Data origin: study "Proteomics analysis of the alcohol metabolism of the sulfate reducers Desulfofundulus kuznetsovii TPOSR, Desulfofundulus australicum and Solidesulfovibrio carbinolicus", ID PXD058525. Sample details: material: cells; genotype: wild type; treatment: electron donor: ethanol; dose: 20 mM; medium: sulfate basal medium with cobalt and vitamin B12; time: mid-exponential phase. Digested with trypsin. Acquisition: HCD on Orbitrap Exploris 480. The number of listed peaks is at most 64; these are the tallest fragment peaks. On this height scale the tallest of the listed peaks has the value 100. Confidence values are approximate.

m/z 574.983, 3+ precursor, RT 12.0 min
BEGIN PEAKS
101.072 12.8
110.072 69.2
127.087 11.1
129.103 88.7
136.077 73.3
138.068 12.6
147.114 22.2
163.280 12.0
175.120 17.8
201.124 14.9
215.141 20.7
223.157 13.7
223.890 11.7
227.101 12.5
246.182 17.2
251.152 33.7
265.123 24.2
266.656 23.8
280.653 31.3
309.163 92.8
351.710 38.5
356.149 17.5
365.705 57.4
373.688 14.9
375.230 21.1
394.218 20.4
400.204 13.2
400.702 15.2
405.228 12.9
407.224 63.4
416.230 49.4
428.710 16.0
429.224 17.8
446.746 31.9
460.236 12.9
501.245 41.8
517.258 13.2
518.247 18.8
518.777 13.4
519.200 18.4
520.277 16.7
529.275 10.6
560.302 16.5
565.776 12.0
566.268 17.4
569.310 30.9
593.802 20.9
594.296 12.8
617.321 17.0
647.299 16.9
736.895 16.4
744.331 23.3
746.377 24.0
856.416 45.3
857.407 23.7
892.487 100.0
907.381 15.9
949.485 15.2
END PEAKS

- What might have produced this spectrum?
  HLATHGLTPEEYKVK
Estimated confidence: 0.99

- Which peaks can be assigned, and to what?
  110.072,Imm-H
129.103,y1-H2O
136.077,Imm-Y
147.114,y1
215.141,internal LT
223.157,a2
246.182,y2
251.152,b2
280.653,b5++
309.163,b6++
356.149,internal PEE
365.705,b7++
405.228,b4-H2O
407.224,b8-H2O++
416.230,b8++
446.746,y7++
520.277,b10-H2O++
529.275,b10++
560.302,b5
569.310,precursor-NH3+++
593.802,b11++
617.321,b6
736.895,y13++
746.377,internal PEEYKV
892.487,y7

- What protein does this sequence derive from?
  Transcriptional regulator (C3Y92_04355, A0A4P6HJ90, Solidesulfovibrio carbinolicus), residues 82 to 96.

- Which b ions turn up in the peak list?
  b2, b5, b6, b7, b8, b10 and b11.

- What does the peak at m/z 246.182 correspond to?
  That peak, m/z 246.182, is y2: the last 2 residues (VK), charge 1+.

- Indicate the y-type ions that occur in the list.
  y1, y2, y7 and y13.